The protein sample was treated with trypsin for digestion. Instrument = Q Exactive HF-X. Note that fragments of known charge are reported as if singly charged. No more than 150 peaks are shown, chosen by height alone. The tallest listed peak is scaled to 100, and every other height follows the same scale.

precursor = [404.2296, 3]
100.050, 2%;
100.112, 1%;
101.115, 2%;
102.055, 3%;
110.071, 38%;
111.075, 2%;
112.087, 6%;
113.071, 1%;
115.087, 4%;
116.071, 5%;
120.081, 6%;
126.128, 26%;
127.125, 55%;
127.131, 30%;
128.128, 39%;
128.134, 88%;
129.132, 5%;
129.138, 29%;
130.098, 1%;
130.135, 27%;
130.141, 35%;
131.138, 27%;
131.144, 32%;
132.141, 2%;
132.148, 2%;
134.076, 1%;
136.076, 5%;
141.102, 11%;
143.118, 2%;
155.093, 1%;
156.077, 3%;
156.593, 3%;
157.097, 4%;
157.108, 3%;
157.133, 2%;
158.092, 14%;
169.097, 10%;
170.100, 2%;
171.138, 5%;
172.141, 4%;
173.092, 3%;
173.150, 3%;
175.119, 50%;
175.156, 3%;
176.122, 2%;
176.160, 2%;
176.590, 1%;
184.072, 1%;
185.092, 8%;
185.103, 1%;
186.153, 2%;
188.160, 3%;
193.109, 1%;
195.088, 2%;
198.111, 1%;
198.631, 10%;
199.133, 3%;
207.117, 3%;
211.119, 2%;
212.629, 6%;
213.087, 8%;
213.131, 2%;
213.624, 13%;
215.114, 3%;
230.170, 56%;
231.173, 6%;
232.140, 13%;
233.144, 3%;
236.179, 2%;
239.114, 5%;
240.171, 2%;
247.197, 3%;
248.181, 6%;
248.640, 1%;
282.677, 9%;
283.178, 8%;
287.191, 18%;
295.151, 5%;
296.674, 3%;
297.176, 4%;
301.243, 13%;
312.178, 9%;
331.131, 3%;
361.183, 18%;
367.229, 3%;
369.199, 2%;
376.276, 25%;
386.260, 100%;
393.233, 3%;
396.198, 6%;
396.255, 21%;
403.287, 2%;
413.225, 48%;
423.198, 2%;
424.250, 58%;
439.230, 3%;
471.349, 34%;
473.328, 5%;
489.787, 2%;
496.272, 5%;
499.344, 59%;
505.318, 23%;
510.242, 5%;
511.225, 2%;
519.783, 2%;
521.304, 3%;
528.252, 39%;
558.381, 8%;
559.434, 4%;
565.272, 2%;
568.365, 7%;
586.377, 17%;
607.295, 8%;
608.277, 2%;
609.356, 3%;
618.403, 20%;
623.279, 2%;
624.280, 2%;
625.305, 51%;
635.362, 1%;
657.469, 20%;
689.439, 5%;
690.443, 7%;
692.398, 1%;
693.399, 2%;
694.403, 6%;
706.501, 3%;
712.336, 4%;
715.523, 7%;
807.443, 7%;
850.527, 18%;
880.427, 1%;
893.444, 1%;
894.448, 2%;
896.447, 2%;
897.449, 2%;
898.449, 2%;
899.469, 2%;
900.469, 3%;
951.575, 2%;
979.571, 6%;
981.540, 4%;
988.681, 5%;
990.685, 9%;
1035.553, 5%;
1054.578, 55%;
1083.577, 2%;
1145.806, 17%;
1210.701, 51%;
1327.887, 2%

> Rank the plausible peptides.
[TMT6plex]-VGISPDTHR
P(correct): 95%
Next best: none found

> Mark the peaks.
110.071 -> imm(H) | 111.075 -> imm(H) 13C | 112.087 -> imm(R-NH3) | 126.128 -> reporter | 127.125 -> reporter | 127.131 -> reporter | 128.128 -> reporter | 128.134 -> reporter | 129.132 -> reporter | 129.138 -> reporter | 130.135 -> reporter | 130.141 -> reporter | 131.138 -> reporter | 131.144 -> reporter | 132.141 -> reporter 13C | 132.148 -> reporter 13C | 156.593 -> y2^2 | 157.097 -> internal SP-CO | 157.108 -> y1-H2O | 158.092 -> y1-NH3 | 175.119 -> y1 | 176.122 -> y1 13C | 185.092 -> internal SP | 198.111 -> y3-H2O^2 | 207.117 -> y3^2 | 211.119 -> internal TH-CO | 213.087 -> internal PD | 230.170 -> tag ion | 231.173 -> tag ion 13C | 239.114 -> internal TH | 295.151 -> y2-NH3 | 301.243 -> a1 | 312.178 -> y2 | 386.260 -> b2 | 396.198 -> y3-NH3 | 413.225 -> y3 | 471.349 -> a3 | 499.344 -> b3 | 510.242 -> y4-H2O | 511.225 -> y4-NH3 | 528.252 -> y4 | 558.381 -> a4 | 568.365 -> b4-H2O | 586.377 -> b4 | 607.295 -> y5-H2O | 608.277 -> y5-NH3 | 625.305 -> y5 | 712.336 -> y6